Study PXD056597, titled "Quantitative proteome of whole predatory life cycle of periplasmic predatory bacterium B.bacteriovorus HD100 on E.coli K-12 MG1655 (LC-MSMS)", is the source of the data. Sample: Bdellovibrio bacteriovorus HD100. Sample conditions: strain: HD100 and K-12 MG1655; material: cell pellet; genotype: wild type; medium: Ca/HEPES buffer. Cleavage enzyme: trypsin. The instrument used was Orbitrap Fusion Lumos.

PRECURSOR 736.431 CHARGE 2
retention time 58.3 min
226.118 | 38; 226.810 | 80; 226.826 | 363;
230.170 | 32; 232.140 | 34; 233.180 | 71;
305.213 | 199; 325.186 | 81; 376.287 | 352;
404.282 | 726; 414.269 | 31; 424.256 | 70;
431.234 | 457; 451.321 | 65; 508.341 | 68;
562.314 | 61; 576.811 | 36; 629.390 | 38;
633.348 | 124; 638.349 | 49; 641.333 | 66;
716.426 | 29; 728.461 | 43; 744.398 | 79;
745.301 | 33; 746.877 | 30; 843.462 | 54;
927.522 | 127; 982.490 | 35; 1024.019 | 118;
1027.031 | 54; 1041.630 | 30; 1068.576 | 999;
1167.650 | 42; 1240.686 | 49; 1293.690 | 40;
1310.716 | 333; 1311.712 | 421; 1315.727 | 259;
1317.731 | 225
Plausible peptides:
1. [TMTpro]-VPQVVVDAQGR [secure, 99%]
PTMs: a TMTpro tag on the N-terminus
Formula: C58[13C]7H111N17[15N]2O19
Share of listed intensity explained: 54%
From protein: Cell wall surface anchor family protein (Bd0705, Q6MPY3)
Taxon: Bdellovibrio bacteriovorus
Neutral mass: 1470.847 Da
Order taken from the database: P2-Q3, V5-D7, A8-Q9, G10-R11
Fragment ions: {"y10+": 1068.58, "b1+": 404.28, "y4+": 431.23, "a1+": 376.29, "tag ion": 305.21, "internal PQV": 325.19, "y7+": 744.40, "internal PQVV": 424.26, "y8+": 843.46, "internal PQVVVD": 638.35, "b4+": 728.46, "b3+": 629.39, "internal PQ": 226.12, "y2+": 232.14, "b7+": 1041.63}